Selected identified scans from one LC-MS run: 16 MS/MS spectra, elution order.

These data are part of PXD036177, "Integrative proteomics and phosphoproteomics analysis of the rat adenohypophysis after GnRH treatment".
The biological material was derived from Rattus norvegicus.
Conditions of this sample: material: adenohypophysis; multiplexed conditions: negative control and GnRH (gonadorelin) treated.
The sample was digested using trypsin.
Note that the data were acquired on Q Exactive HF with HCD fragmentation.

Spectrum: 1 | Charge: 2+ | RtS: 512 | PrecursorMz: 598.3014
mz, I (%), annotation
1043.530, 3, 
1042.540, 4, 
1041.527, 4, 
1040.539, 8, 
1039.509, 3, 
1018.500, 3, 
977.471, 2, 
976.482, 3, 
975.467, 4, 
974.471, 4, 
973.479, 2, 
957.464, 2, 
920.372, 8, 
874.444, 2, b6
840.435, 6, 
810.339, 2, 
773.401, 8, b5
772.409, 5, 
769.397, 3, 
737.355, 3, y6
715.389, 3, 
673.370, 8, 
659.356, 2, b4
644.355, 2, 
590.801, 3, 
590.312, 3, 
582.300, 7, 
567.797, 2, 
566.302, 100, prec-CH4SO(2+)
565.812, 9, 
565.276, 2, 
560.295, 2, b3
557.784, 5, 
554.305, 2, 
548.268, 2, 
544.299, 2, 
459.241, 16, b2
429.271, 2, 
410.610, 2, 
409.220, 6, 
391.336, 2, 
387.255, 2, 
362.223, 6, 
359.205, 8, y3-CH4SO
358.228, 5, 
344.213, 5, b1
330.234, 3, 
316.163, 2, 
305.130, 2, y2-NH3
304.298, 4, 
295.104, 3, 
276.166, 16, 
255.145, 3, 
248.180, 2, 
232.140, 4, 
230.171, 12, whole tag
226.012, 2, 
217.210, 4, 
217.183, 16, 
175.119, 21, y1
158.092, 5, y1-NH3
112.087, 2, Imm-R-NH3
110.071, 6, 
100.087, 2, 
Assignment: [TMT6plex]-NN[Deamidated]TVNTM[Oxidation]R
Est. probability: 0.98
Backbone bonds with an ion: 7 of 7
Precursor neutral mass: 1194.588 Da

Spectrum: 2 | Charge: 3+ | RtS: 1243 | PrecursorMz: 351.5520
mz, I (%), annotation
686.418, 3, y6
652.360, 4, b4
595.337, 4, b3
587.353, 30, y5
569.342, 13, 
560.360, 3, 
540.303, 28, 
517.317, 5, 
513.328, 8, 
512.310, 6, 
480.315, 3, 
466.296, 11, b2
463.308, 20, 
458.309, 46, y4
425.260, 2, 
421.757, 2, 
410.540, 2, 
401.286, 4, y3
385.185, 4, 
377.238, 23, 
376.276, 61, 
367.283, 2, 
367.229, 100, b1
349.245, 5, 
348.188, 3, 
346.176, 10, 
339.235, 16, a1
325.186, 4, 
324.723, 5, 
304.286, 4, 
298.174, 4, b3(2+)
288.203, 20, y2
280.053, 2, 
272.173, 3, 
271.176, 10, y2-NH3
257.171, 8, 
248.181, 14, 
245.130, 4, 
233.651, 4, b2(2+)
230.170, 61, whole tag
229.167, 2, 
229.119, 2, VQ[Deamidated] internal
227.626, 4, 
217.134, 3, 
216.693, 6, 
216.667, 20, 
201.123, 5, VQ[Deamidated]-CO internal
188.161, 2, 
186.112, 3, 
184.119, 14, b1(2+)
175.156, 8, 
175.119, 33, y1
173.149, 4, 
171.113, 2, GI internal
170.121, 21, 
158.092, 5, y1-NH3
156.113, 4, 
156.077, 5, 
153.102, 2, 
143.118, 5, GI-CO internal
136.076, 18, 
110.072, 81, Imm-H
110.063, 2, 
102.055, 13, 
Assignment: [TMT6plex]-HVQ[Deamidated]GILR
Est. probability: 0.99
Backbone bonds with an ion: 6 of 6
Precursor neutral mass: 1051.634 Da

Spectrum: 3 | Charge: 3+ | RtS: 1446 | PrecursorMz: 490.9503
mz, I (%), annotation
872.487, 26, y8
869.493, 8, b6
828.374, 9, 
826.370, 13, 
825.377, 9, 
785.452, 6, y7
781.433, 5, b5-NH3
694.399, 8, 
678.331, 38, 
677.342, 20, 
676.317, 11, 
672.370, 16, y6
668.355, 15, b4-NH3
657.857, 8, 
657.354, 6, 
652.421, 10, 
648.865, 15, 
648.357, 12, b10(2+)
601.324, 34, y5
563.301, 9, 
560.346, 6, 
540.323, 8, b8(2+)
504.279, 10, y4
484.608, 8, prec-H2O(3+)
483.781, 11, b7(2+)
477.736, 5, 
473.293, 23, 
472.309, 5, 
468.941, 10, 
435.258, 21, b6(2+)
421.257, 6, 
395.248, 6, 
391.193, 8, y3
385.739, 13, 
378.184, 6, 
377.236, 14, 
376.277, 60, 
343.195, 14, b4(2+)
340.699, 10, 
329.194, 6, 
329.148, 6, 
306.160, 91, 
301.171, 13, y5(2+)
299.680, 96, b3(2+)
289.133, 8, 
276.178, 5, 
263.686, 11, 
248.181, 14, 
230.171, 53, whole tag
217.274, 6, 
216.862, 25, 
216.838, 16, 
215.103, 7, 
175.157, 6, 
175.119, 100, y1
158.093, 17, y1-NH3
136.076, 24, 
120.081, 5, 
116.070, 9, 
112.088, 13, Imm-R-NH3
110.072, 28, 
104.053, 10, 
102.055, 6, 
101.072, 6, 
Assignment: [TMT6plex]-RPDSIAPLTDR picked at isotope +1
Est. probability: 0.99
Backbone bonds with an ion: 7 of 10
Precursor neutral mass: 1469.829 Da (M+1 peak)

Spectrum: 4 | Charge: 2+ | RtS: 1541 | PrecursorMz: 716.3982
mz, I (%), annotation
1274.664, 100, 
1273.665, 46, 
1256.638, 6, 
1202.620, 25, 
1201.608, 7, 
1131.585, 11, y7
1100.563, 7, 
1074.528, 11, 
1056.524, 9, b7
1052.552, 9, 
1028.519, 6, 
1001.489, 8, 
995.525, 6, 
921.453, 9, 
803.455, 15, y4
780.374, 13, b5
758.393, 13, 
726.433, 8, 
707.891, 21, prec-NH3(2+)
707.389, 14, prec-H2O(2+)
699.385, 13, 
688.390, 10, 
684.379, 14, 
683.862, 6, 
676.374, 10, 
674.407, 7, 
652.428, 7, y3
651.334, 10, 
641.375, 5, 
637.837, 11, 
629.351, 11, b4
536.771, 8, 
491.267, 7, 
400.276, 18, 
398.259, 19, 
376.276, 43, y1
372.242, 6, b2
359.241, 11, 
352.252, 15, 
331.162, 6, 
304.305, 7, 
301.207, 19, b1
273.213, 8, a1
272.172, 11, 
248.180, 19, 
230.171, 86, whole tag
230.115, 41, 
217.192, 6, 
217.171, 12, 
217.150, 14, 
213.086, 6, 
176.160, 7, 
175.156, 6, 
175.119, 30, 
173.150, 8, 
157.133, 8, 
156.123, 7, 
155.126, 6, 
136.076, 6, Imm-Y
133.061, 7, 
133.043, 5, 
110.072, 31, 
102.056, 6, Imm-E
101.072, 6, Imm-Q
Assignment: [TMT6plex]-AAQEEYIK[TMT6plex], carrying a sodium ion in place of a proton (+21.982 Da) at an undetermined site
Est. probability: 0.90
Precursor neutral mass: 1430.782 Da

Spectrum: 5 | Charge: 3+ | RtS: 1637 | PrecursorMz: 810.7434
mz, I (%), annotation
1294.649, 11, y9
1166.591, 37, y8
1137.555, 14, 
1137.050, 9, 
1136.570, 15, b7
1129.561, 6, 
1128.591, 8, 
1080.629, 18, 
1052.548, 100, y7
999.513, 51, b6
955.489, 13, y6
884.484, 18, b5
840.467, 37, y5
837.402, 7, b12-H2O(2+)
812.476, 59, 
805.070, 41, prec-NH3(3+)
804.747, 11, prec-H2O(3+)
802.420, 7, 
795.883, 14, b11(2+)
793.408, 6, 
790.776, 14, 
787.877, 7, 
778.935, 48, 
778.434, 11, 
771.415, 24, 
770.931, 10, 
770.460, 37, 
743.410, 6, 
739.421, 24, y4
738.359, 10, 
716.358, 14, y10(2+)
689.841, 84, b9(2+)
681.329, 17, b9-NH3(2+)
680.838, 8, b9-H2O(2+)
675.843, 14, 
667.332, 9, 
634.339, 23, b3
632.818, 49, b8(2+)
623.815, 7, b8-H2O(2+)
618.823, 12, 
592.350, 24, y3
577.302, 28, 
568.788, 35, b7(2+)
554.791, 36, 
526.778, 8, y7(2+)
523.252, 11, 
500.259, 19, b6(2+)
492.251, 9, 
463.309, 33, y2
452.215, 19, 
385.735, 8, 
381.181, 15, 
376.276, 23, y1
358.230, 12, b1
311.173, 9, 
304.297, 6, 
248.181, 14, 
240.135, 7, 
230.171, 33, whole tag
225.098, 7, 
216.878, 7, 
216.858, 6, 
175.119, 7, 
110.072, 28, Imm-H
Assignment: [TMT6plex]-QFEHLN[Deamidated]HQNPDTFESK[TMT6plex]
Est. probability: 0.99
Backbone bonds with an ion: 13 of 15
Precursor neutral mass: 2429.208 Da

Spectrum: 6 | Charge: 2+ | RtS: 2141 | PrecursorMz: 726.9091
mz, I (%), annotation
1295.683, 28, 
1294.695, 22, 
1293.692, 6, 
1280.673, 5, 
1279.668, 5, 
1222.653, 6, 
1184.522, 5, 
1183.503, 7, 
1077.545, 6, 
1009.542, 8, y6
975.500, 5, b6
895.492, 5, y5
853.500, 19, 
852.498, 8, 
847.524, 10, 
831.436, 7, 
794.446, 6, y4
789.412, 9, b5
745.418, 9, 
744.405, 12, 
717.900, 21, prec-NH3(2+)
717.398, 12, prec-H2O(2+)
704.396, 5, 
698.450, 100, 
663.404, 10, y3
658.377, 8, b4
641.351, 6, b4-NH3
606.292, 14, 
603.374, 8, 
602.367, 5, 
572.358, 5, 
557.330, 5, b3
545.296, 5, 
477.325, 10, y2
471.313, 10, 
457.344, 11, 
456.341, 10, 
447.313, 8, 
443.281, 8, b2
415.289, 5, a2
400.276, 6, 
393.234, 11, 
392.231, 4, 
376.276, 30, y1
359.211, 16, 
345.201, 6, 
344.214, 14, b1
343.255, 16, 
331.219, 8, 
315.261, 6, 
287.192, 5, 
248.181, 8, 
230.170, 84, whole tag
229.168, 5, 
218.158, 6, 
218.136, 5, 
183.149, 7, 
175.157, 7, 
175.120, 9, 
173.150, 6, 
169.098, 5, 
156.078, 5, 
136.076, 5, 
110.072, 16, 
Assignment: [TMT6plex]-NVNTMWTK[TMT6plex] picked at isotope +1
Est. probability: 0.99
Backbone bonds with an ion: 7 of 7
Precursor neutral mass: 1451.804 Da (M+1 peak)

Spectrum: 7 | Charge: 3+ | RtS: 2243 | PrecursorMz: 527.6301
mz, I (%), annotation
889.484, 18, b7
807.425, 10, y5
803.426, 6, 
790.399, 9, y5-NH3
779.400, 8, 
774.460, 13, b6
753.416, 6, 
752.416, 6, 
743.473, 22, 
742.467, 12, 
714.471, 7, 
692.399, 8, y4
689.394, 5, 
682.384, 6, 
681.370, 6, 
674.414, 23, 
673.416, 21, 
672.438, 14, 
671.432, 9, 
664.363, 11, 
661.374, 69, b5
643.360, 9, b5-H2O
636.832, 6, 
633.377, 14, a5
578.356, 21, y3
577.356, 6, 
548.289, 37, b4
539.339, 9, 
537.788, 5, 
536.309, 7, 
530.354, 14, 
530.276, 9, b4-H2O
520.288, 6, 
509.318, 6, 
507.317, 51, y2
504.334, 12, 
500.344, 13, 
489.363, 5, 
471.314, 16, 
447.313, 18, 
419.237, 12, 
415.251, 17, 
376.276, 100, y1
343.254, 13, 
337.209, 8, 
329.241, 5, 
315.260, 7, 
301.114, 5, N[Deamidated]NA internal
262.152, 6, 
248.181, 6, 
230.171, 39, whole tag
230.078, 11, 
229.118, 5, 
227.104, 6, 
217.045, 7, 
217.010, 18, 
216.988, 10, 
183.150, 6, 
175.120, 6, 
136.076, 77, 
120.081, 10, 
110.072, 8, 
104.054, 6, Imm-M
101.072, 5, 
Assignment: [TMT6plex]-SSGSLLN[Deamidated]NAMK[TMT6plex]
Est. probability: 0.98
Backbone bonds with an ion: 7 of 10
Precursor neutral mass: 1579.868 Da

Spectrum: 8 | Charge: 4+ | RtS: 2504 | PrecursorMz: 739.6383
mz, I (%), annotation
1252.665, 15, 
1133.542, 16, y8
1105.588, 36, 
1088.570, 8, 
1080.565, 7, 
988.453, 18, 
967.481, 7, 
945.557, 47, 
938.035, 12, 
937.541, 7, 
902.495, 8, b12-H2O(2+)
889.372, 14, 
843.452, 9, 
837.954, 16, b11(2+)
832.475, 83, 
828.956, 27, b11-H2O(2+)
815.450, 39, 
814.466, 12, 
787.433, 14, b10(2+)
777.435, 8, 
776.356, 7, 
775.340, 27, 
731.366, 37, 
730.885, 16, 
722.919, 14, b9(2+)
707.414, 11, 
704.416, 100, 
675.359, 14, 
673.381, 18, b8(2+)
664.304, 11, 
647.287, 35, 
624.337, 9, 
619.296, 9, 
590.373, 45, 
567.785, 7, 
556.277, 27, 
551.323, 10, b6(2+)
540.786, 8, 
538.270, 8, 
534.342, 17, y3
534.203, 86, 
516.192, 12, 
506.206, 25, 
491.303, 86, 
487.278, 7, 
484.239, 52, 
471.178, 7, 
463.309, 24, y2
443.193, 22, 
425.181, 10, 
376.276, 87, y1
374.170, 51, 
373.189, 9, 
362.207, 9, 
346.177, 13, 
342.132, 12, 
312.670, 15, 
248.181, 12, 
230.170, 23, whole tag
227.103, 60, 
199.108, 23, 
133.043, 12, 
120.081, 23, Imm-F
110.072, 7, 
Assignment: [TMT6plex]-DK[TMT6plex]NTPSPFVETFPEDEEASK[TMT6plex] picked at isotope +1
Est. probability: 0.90
Backbone bonds with an ion: 9 of 19
Precursor neutral mass: 2954.524 Da (M+1 peak)

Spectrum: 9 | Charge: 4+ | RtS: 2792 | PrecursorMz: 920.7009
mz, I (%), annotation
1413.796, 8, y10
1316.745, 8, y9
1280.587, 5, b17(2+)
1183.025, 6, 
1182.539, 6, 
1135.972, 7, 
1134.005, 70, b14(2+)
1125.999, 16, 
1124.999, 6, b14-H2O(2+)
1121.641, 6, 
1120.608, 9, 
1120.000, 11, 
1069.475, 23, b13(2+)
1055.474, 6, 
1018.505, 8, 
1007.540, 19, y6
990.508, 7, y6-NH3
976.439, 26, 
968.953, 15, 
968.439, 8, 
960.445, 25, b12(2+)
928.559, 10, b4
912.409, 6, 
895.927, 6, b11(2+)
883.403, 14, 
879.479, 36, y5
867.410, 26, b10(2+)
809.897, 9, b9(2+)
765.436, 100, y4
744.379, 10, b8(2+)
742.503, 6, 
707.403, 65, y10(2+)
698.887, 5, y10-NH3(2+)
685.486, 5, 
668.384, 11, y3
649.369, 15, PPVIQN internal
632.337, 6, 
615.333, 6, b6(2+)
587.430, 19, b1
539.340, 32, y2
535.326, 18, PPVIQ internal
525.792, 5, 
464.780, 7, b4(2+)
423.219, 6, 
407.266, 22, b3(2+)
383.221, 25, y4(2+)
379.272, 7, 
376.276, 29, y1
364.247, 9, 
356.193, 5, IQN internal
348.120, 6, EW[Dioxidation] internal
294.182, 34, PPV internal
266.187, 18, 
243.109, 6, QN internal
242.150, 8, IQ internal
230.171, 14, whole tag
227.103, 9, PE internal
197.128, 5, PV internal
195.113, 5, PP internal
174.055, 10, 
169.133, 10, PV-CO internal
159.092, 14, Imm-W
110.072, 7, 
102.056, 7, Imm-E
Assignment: [TMT6plex]-K[TMT6plex]PEDWDEEMDGEW[Dioxidation]EPPVIQNPEYK[TMT6plex]
Est. probability: 0.85
Also possible: another sequence or form, probability 0.15
Backbone bonds with an ion: 19 of 23
Precursor neutral mass: 3678.774 Da

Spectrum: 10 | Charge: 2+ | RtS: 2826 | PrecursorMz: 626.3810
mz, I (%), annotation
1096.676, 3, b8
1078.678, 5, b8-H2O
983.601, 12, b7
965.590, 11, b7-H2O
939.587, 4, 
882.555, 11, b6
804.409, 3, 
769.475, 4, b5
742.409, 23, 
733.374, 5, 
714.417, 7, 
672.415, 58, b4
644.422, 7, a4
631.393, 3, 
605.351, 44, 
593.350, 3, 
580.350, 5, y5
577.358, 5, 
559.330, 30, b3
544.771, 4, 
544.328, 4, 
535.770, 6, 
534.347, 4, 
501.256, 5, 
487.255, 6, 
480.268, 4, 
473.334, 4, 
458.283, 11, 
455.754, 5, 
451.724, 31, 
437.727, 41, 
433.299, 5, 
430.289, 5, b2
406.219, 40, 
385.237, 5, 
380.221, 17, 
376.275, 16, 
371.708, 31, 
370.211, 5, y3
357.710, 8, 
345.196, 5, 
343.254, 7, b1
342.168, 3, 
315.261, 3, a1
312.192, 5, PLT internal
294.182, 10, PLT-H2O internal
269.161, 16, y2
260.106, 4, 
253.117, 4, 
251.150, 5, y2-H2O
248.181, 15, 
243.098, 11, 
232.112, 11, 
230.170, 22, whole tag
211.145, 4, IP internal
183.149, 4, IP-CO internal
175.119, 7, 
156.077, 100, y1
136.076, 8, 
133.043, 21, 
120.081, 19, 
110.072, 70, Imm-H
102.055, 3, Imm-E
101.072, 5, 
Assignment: [TMT6plex]-LSEIPLTLH
Est. probability: 0.99
Backbone bonds with an ion: 8 of 8
Precursor neutral mass: 1250.747 Da

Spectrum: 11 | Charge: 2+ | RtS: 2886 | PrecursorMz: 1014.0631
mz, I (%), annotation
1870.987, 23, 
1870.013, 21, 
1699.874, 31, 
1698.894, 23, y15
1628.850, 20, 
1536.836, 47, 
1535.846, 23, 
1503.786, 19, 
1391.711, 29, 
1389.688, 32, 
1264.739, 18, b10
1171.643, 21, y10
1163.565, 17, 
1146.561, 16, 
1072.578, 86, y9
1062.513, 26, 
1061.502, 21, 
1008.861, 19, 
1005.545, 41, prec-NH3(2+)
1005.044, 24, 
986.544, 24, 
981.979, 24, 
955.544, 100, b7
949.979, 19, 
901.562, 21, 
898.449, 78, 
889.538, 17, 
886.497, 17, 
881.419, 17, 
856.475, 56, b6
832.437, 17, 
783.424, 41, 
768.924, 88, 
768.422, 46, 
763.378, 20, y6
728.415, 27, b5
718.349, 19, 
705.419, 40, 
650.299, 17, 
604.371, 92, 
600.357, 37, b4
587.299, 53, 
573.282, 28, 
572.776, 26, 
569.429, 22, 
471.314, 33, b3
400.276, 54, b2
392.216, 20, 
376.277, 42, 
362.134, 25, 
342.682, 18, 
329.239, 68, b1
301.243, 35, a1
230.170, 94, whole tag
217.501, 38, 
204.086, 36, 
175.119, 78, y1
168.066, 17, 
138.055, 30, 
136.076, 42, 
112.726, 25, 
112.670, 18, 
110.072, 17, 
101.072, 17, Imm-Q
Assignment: [TMT6plex]-VAAEQQVPLVLWSSDR
Est. probability: 0.99
Backbone bonds with an ion: 9 of 15
Precursor neutral mass: 2026.112 Da

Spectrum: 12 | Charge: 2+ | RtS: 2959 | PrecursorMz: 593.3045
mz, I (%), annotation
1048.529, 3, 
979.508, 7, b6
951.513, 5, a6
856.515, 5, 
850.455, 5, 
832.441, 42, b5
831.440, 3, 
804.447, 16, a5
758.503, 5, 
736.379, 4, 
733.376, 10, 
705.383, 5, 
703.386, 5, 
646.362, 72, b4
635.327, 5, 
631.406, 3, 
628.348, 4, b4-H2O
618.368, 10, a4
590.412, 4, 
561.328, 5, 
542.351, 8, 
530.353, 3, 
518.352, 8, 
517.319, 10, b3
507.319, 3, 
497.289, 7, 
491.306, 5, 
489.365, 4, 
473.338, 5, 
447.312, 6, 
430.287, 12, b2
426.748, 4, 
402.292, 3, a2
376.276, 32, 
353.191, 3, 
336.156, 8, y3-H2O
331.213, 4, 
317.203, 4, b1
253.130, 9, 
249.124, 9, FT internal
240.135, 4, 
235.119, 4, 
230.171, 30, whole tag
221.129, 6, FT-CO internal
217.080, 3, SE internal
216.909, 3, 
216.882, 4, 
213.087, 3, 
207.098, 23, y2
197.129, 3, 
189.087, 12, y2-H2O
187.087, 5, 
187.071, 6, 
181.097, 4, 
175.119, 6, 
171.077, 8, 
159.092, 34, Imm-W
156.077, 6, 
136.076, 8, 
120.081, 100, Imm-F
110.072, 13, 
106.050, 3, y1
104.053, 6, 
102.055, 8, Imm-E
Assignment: [TMT6plex]-SISEWFTS
Est. probability: 0.99
Backbone bonds with an ion: 7 of 7
Precursor neutral mass: 1184.594 Da

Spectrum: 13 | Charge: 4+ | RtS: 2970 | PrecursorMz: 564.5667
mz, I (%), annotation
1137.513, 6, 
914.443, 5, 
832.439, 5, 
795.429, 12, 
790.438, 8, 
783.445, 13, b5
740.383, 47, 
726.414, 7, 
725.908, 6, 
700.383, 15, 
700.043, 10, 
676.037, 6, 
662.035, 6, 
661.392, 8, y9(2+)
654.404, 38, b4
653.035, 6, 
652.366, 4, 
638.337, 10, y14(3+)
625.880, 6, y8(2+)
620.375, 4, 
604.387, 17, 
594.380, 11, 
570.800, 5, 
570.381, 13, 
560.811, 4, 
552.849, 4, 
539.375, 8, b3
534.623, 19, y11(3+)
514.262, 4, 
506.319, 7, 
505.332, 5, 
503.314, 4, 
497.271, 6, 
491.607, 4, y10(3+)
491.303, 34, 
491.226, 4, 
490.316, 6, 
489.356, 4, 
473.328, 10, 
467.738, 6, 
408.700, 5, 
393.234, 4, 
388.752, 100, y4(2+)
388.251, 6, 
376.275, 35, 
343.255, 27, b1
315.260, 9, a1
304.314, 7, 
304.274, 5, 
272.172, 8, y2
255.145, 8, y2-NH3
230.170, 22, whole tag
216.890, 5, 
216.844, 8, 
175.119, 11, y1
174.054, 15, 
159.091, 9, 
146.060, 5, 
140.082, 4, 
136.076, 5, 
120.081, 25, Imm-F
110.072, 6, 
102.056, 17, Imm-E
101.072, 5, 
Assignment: [TMT6plex]-LPVDEEAFVIDFK[TMT6plex]PR and a sodium ion in place of a proton (+21.982 Da), position not fixed by the fragments
Est. probability: 0.90
Precursor neutral mass: 2254.238 Da

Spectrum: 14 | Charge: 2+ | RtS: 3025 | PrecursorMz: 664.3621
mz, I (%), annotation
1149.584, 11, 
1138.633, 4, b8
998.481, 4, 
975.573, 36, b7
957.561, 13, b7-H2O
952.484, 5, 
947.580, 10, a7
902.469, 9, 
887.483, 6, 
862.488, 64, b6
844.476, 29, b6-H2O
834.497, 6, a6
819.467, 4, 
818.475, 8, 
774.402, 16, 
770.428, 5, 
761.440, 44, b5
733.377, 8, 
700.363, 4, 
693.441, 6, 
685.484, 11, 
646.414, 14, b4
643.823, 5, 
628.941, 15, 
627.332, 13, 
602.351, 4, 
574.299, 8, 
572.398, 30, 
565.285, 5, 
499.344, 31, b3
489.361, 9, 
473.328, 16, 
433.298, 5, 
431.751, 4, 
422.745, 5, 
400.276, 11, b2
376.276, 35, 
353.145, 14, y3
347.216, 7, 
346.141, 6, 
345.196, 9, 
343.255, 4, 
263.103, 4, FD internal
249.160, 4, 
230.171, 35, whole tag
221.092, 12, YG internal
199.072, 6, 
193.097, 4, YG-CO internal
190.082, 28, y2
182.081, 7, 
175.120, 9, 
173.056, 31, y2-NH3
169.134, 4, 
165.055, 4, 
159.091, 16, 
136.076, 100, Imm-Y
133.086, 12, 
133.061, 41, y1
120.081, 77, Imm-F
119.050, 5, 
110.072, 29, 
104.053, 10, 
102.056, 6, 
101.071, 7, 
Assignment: [TMT6plex]-GLVFDTLYGN
Est. probability: 0.98
Backbone bonds with an ion: 8 of 9
Precursor neutral mass: 1326.710 Da

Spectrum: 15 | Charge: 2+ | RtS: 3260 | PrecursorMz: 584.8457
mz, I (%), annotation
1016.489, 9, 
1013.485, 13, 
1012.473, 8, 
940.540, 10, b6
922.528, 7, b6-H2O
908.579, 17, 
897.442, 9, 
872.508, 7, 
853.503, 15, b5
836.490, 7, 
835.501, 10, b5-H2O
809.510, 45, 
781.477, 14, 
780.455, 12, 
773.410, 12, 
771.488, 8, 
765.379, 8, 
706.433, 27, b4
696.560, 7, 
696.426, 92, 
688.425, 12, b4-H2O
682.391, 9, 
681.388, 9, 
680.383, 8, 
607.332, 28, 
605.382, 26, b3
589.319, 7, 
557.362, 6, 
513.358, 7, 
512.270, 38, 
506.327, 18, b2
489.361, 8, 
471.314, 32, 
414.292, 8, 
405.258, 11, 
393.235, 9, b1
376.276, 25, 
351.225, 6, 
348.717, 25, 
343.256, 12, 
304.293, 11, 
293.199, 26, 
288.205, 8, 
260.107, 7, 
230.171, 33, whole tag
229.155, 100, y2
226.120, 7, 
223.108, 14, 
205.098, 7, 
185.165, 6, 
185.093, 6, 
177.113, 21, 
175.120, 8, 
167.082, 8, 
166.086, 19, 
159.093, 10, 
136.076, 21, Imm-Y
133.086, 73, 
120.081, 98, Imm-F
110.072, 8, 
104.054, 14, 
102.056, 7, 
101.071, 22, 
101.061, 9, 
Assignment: [TMT6plex]-YLVTFSPL
Est. probability: 0.98
Backbone bonds with an ion: 6 of 7
Precursor neutral mass: 1167.677 Da

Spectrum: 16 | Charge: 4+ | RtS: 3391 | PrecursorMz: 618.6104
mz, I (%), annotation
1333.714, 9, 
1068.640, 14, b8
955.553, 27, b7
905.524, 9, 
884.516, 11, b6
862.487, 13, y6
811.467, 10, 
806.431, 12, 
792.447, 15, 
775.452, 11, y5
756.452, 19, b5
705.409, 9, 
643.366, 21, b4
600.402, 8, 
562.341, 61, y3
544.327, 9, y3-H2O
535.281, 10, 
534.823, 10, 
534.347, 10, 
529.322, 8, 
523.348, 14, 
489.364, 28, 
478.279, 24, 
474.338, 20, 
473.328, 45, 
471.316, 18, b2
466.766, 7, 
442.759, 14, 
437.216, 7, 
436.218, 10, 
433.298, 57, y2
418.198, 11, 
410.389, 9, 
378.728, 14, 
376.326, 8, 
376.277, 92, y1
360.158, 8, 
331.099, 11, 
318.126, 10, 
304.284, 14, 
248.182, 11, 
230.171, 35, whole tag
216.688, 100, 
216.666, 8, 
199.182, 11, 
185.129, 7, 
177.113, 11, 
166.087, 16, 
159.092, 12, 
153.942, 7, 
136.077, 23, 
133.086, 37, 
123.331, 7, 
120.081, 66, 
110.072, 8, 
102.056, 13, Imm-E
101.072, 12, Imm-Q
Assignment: [TMT6plex]-LQN[Deamidated]GLQALLISDLSNVEGK[TMT6plex]
Est. probability: 0.98
Backbone bonds with an ion: 11 of 18
Precursor neutral mass: 2470.412 Da